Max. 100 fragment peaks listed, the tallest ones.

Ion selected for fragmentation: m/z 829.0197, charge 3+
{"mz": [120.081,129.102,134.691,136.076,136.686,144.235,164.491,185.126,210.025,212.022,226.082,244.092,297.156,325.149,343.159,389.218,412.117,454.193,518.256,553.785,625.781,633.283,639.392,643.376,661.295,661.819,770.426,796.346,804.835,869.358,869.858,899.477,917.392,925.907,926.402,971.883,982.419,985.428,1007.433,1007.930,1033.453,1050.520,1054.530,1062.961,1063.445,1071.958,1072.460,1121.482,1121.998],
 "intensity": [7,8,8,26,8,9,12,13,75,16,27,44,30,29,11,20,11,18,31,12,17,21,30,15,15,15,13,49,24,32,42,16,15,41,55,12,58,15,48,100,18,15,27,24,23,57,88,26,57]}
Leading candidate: ENVEYIER[Label:13C(6)15N(4)]EESDGEYDEFGR[Label:13C(6)15N(4)]
P(correct): 99%
Modified residues: a heavy SILAC label on R8 and a heavy SILAC label on R20 | Chemical formula: C92[13C]12H149N19[15N]8O43 | Precursor error: -3.8 ppm | Intensity explained: 67% | Bonds covered: 12 of 19 | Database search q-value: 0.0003 | Protein: Zinc finger Ran-binding domain-containing protein 2 (ZRANB2, O95218) | Neutral mass: 2484.037 Da
Identified fragments: 120.081 = imm(F), 136.076 = imm(Y), 185.126 = y_1, 226.082 = b_2-H2O, 244.092 = b_2, 325.149 = b_3-H2O, 343.159 = b_3, 389.218 = y_3, 454.193 = b_4-H2O, 518.256 = y_4, 633.283 = y_5, 796.346 = y_6, 804.835 = y_13++, 869.358 = y_14++, 869.858 = y_14++ isotope, 917.392 = y_15-NH3++, 925.907 = y_15++, 926.402 = y_15++ isotope, 982.419 = y_8, 1007.433 = y_16++, 1007.930 = y_16++ isotope, 1062.961 = y_17-H2O++, 1063.445 = y_17-NH3++, 1071.958 = y_17++, 1072.460 = y_17++ isotope, 1121.482 = y_18++

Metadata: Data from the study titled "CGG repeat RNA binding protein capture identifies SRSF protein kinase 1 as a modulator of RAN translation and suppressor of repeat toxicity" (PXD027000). The sample was prepared from Homo sapiens. The sample: strain: HEK293T; material: cells; extract: FLAG pull-down of PP7-tagged RNA. Digestion enzyme: trypsin. Instrument: Orbitrap Fusion, HCD.